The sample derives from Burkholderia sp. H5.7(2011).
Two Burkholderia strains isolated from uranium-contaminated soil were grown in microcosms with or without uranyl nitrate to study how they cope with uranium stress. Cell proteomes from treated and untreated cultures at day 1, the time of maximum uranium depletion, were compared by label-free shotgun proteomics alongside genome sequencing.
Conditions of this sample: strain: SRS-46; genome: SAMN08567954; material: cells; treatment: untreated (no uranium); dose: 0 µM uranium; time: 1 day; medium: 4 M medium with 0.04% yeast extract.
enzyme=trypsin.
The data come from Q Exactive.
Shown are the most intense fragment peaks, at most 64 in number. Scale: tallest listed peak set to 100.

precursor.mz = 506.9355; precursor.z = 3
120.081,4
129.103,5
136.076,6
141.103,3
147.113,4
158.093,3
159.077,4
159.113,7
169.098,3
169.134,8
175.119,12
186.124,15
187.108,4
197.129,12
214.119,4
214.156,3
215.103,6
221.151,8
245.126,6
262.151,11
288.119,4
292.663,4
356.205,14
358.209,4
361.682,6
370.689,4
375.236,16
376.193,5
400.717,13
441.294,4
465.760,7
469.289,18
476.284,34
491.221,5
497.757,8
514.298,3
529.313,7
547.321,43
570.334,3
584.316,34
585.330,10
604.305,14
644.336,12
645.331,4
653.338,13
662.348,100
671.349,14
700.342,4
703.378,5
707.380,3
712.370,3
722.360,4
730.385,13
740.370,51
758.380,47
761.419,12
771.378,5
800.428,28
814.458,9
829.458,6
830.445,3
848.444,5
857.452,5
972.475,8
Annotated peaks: 175.12 (y1 +R); 262.15 (y2 +S); 375.24 (y3 +L); 476.28 (y4 +T); 547.32 (y5 +A); 662.35 (y6 +D); 761.42 (y7 +V); 848.44 (y8 +S); 356.21 (b3 +RQA); 469.29 (b4 +I); 584.32 (b5 +D); 292.66 (b5++); 671.35 (b6 +S); 758.38 (b7 +S); 857.45 (b8 +V); 972.48 (b9 +D); 158.09 (y1-NH3); 245.13 (y2-NH3); 358.21 (y3-NH3); 529.31 (y5-H2O); 644.34 (y6-H2O); 830.45 (y8-H2O); 653.34 (b6-H2O); 740.37 (b7-H2O); 370.69 (b7-H2O++); 441.29 (a4); 730.39 (a7); 829.46 (a8); 159.11 (internal SV-CO); 169.10 (internal SV-H2O); 187.11 (internal SV); 215.10 (internal VD); 288.12 (internal DAT)
Proposed peptide: RQAIDSSVDATLSR
Confidence: almost certain
Formula: C61H107N21O24
Theoretical neutral mass: 1517.7798 Da
Precursor mass error: +3.2 ppm
Explained intensity: 71%
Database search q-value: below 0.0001
Measured neutral mass: 1517.785 Da
Likely interfering peptide: NVPVLDSGGR (2+), giving 214.12 (b2); 376.19 (y4); 491.22 (y5); 604.31 (y6); 703.38 (y7); 800.43 (y8)